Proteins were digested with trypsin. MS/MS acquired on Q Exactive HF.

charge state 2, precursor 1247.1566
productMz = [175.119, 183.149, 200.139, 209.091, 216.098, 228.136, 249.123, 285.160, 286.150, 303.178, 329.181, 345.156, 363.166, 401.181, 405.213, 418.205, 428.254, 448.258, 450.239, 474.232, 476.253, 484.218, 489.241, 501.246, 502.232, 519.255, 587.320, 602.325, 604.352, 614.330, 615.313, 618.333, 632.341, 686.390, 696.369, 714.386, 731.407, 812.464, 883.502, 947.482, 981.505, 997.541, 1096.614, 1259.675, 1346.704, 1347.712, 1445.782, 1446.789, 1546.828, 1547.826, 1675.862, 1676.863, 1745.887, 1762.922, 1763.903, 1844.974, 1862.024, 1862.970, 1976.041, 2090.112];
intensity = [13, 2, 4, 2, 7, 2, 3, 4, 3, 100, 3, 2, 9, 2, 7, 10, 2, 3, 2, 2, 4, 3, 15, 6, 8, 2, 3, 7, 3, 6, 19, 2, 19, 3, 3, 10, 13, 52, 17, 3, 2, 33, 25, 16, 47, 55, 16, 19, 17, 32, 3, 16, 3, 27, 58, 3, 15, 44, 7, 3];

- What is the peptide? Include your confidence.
  1. GVFTNIVSETVSYVNAPLLADQR (almost certain)

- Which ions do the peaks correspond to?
  175.12 = y1, 303.18 = y2, 418.21 = y3, 489.24 = y4, 602.33 = y5, 812.46 = y7, 883.50 = y8, 997.54 = y9, 1096.61 = y10, 1259.68 = y11, 1346.70 = y12, 1445.78 = y13, 1546.83 = y14, 1675.86 = y15, 405.21 = b4, 519.26 = b5, 632.34 = b6, 731.41 = b7, 947.48 = b9, 401.18 = y3-NH3, 1745.89 = y16-NH3, 501.25 = b5-H2O, 502.23 = b5-NH3, 614.33 = b6-H2O, 615.31 = b6-NH3, 714.39 = b7-NH3, 200.14 = int(NI-CO), 216.10 = int(TN), 228.14 = int(NI), 249.12 = int(FT), 329.18 = int(TNI), 345.16 = int(FTN-H2O), 363.17 = int(FTN), 428.25 = int(TNIV), 476.25 = int(FTNI), 1347.71 = y12 isotope, 1446.79 = y13 isotope

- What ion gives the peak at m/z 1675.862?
  The ion at m/z 1675.862 is y15, corresponding to the last 15 residues (ETVSYVNAPLLADQR), charge 1+.